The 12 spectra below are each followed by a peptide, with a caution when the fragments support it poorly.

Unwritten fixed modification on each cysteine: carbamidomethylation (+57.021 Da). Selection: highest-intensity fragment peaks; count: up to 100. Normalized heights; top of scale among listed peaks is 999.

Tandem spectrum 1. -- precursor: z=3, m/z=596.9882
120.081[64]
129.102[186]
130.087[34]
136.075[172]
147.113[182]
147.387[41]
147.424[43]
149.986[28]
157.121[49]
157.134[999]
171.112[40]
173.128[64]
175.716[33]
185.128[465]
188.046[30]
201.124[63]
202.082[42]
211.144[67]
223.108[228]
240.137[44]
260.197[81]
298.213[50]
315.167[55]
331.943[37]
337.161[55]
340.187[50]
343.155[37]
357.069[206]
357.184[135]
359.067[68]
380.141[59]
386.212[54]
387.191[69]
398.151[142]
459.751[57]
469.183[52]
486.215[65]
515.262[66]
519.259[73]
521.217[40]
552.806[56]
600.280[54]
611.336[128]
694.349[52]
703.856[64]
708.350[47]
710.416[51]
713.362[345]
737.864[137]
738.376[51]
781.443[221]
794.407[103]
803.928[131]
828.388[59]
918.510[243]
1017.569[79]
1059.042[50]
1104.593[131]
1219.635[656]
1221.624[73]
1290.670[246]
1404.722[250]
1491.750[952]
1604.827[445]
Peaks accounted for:
147.113: y(1) +K
260.197: y(2) +L
611.336: y(5) +STY
710.416: y(6) +V
781.443: y(7) +A
918.510: y(8) +H
459.751: y(8)++
1017.569: y(9) +V
1104.593: y(10) +S
552.806: y(10)++
1219.635: y(11) +N[Deamidated]
1290.670: y(12) +A
1404.722: y(13) +N
1491.750: y(14) +S
1604.827: y(15) +L
185.128: b(2) +AI
298.213: b(3) +L
129.102: y(1)-H2O
130.087: y(1)-NH3
694.349: y(13)-NH3++
737.864: y(14)-NH3++
794.407: y(15)-NH3++
157.134: a(2)
171.112: internal AV
173.128: internal LS-CO
201.124: internal LS
202.082: internal SN
315.167: internal LSN
136.075: imm(Y)
Shortlist:
1) AILSNAN[Deamidated]SVHAVSTYLK (95%)
Modified residues: deamidation on N7
Formula: C79H129N21O26

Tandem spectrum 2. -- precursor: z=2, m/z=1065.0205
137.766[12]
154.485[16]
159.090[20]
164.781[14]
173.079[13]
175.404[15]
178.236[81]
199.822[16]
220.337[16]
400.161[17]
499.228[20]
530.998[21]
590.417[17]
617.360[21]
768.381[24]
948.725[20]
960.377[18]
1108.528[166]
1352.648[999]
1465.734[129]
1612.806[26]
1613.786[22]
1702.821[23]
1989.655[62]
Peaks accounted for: -
Shortlist: unknown

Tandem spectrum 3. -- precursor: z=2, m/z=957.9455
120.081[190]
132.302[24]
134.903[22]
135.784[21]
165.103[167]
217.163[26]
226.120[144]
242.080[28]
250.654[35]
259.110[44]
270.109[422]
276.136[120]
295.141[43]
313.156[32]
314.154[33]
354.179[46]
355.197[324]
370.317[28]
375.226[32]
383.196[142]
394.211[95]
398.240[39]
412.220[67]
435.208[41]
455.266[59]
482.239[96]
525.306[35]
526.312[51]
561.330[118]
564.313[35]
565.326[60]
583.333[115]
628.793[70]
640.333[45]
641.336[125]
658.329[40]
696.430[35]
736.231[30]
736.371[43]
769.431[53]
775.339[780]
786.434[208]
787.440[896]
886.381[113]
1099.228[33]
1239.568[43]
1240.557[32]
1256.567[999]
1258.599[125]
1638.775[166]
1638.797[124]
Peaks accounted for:
435.208: y(3) +QCK
775.339: y(6) +PQD
1256.567: y(10)
628.793: y(10)++
1638.775: y(14)
276.136: b(2) +FQ
658.329: b(6)
886.381: y(7)-NH3
1239.568: y(10)-NH3
259.110: b(2)-NH3
270.109: internal PGD
354.179: internal PQQ
383.196: internal PGDI
482.239: internal PQQQ
120.081: imm(F)
Shortlist:
1) FQPGDIPQQQPQDQCK isolated at M+1 (75%)

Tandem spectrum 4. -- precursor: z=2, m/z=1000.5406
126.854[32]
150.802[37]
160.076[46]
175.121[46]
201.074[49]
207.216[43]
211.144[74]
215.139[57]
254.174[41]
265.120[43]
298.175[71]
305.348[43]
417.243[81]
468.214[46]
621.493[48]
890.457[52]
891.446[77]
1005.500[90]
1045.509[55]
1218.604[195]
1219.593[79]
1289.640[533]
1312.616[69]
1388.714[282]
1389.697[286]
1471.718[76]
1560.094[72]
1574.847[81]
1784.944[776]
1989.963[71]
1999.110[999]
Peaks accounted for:
175.121: y(1) +R
417.243: y(3) +IE
890.457: y(7)
1005.500: y(8) +D
1218.604: y(10) +NV
1289.640: y(11) +A
1388.714: y(12) +V
1784.944: y(16)
215.139: b(2) +LT
211.144: internal PL
Shortlist:
1) LTPLSVVANVDKETDIER isolated at M+1 (90%)
Modified residues: none
Formula: C86H147N23O31

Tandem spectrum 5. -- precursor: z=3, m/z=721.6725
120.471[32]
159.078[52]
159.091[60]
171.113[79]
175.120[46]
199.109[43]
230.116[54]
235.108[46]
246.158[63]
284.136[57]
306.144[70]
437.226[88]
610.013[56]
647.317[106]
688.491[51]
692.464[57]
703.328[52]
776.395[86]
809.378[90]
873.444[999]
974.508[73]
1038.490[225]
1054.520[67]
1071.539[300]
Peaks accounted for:
175.120: y(1) +R
776.395: y(7)
873.444: y(8) +P
437.226: y(8)++
974.508: y(9) +T
1071.539: y(10) +P
159.078: b(2) +TG
1054.520: y(10)-NH3
171.113: internal VA
199.109: internal PT
159.091: imm(W)
Shortlist:
1) TGSPWSTASESPTPTNSVAER isolated at M+1 (90%)
Modified residues: none
Formula: C90H140N26O36

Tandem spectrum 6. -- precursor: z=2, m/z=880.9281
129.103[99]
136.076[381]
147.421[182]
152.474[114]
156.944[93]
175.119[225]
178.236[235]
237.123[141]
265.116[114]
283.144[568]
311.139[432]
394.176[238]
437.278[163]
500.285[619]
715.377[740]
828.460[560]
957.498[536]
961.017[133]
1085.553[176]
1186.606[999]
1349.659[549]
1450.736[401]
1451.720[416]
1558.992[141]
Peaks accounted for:
175.119: y(1) +R
500.285: y(4) +PLD
715.377: y(6) +SQ
828.460: y(7) +L
957.498: y(8) +E
1085.553: y(9) +Q
1186.606: y(10) +T
1349.659: y(11) +Y
1450.736: y(12) +T
311.139: b(2) +YF
394.176: b(3)-H2O
283.144: a(2)
136.076: imm(Y)
Shortlist:
1) YFTYTQELSQPLDR (99%)
Modified residues: none
Formula: C80H117N19O26

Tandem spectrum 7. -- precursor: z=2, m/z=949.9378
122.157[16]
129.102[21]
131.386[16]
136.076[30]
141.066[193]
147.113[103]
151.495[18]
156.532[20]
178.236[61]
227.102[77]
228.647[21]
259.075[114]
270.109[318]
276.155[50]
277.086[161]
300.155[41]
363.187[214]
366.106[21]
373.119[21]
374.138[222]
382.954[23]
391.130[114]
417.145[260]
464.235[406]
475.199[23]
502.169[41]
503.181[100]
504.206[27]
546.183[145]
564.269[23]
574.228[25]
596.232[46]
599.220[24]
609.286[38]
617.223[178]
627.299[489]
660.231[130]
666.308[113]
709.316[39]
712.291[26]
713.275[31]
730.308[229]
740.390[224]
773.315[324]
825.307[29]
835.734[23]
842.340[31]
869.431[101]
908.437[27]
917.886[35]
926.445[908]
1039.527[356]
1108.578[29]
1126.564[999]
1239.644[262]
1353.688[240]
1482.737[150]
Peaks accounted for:
147.113: y(1) +K
276.155: y(2) +E
363.187: y(3) +S
464.235: y(4) +T
627.299: y(5) +Y
740.390: y(6) +I
869.431: y(7) +E
926.445: y(8) +G
1039.527: y(9) +I
1126.564: y(10) +S
1239.644: y(11) +L
1353.688: y(12) +N
1482.737: y(13) +E
141.066: b(1) +[Carbamyl]-P
270.109: b(2) +E
417.145: b(3) +M[Oxidation]
546.183: b(4) +E
660.231: b(5) +N
773.315: b(6) +L
129.102: y(1)-H2O
609.286: y(5)-H2O
908.437: y(8)-H2O
596.232: b(5)-CH4SO
709.316: b(6)-CH4SO
842.340: b(7)-H2O
259.075: internal EM[Oxidation]-H2O
277.086: internal EM[Oxidation]
300.155: internal IGE
373.119: internal M[Oxidation]EN-H2O
391.130: internal M[Oxidation]EN
136.076: imm(Y)
Shortlist:
1) [Carbamyl]-PEM[Oxidation]ENLSIGEIYTSEK (85%)
Modified residues: carbamylation on the N-terminus and oxidation on M3
Formula: C80H127N19O32S

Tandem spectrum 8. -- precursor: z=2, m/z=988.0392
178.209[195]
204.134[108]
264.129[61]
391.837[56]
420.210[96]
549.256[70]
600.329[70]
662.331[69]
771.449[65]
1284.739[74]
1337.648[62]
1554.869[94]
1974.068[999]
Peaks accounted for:
204.134: y(2) +GK
420.210: y(4) +TD
549.256: y(5) +E
662.331: y(6) +I
771.449: b(7)
1554.869: b(15)
1974.068: precursor
Shortlist:
1) TRVPFAVVGANTVIETDGK isolated at M+1 (90%)
Modified residues: none
Formula: C87H144N24O28

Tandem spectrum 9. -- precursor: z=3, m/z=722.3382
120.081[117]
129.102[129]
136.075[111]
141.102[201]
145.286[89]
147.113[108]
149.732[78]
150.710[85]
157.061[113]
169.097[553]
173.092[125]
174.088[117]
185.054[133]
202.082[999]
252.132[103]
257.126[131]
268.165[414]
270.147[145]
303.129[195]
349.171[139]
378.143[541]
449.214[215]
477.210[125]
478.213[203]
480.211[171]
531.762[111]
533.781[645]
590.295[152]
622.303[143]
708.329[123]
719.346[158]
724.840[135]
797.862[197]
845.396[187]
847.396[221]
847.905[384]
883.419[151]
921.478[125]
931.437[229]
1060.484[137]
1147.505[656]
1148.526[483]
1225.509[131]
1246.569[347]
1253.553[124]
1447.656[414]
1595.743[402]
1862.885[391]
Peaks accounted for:
147.113: y(1) +K
349.171: y(3) +SD
480.211: y(4) +M
708.329: y(6) +DL
845.396: y(7) +H
1060.484: y(9) +SQ
1147.505: y(10) +S
1246.569: y(11) +V
1447.656: y(13) +SN
797.862: y(14)++ +F
847.396: y(15)++ +V
931.437: y(17)++ +PA
202.082: b(2) +SN
303.129: b(3) +T
129.102: y(1)-H2O
478.213: y(8)-H2O++
185.054: b(2)-NH3
174.088: a(2)
141.102: internal PA-CO
169.097: internal PA
252.132: internal TPA-H2O
268.165: internal PAV
270.147: internal TPA
120.081: imm(F)
847.905: y(15)++ 13C
Shortlist:
1) SNTPAVFSNVSSQHDLMSDK isolated at M+1 (99%)
Modified residues: none
Formula: C90H142N26O34S

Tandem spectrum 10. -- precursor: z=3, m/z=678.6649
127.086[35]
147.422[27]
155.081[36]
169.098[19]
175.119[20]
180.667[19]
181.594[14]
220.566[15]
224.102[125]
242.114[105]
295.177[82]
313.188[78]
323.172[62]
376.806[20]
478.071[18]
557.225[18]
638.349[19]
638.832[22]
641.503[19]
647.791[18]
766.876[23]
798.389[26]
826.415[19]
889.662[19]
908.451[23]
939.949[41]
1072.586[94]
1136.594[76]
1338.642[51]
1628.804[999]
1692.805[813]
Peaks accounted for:
175.119: y(1) +R
1136.594: y(9)
1338.642: y(11) +SD
798.389: y(14)++ +AAD
1692.805: y(15) +P
939.949: y(17)++ +SV
155.081: b(2) +GP
242.114: b(3) +S
1072.586: y(9)-CH4SO
1628.804: y(15)-CH4SO
224.102: b(3)-H2O
323.172: b(4)-H2O
127.086: a(2)
169.098: internal PA
Shortlist:
1) GPSVPAADSDLRPGEYVM[Oxidation]R isolated at M+1 (45%)
2) GPSVPAADSDLRP[Oxidation]GEYVMR isolated at M+1 (45%)
Same sequence; the site is what is uncertain.

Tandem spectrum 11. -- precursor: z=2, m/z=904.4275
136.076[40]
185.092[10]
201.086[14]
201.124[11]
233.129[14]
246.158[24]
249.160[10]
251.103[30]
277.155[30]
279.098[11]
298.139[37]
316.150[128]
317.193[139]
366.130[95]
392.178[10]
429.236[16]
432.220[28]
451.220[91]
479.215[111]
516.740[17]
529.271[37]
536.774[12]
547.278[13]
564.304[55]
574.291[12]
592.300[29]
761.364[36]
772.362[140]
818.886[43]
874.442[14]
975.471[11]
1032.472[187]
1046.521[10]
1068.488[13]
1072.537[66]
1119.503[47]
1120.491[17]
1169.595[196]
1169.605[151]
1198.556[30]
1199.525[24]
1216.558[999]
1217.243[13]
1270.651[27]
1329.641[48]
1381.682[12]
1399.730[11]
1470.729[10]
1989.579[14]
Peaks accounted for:
246.158: y(2) +AR
317.193: y(3) +A
432.220: y(4) +N[Deamidated]
772.362: y(7) +PNE
1032.472: y(9) +PY
516.740: y(9)++
1119.503: y(10) +S
1216.558: y(11) +P
1329.641: y(12) +L
201.124: b(2) +LS
316.150: b(3) +D
479.215: b(4) +Y
592.300: b(5) +L
1198.556: y(11)-H2O
1199.525: y(11)-NH3
298.139: b(3)-H2O
574.291: b(5)-H2O
451.220: a(4)
564.304: a(5)
185.092: internal PS
249.160: internal YL-CO
251.103: internal DY-CO
277.155: internal YL
279.098: internal DY
366.130: internal SDY
136.076: imm(Y)
Shortlist:
1) LSDYLPSPYPNEN[Deamidated]AAR (98%)
Modified residues: deamidation on N13
Formula: C80H118N20O28

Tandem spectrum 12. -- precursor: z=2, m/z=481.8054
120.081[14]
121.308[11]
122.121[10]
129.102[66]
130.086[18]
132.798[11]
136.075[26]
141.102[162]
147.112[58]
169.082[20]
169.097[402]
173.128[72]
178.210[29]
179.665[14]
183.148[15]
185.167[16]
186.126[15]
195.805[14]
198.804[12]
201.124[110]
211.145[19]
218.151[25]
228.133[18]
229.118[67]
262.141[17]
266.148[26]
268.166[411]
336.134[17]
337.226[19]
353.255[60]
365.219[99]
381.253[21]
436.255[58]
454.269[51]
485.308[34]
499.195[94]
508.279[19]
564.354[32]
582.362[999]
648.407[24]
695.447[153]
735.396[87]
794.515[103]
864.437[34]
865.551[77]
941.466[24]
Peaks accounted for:
147.112: y(1) +K
218.151: y(2) +A
485.308: y(5) +PAV
582.362: y(6) +P
695.447: y(7) +I
794.515: y(8) +V
865.551: y(9) +A
169.097: b(2) +PA
268.166: b(3) +V
381.253: b(4) +I
129.102: y(1)-H2O
130.086: y(1)-NH3
201.124: y(2)-NH3
141.102: a(2)
353.255: a(4)
183.148: internal IP-CO
211.145: internal IP
266.148: internal PPA
365.219: internal PPAV
436.255: internal PPAVA
Shortlist:
1) PAVIPPAVAK (99%)
Modified residues: none
Formula: C46H79N11O11

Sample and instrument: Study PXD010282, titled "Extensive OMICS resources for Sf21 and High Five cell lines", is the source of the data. The study covers Spodoptera frugiperda and Trichoplusia ni. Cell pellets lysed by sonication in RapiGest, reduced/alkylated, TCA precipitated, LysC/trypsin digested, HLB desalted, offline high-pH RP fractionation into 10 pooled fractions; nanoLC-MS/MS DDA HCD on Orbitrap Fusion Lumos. Enzyme: trypsin. Multiply charged fragments may be listed at their singly charged m/z, since the data were charge-deconvoluted.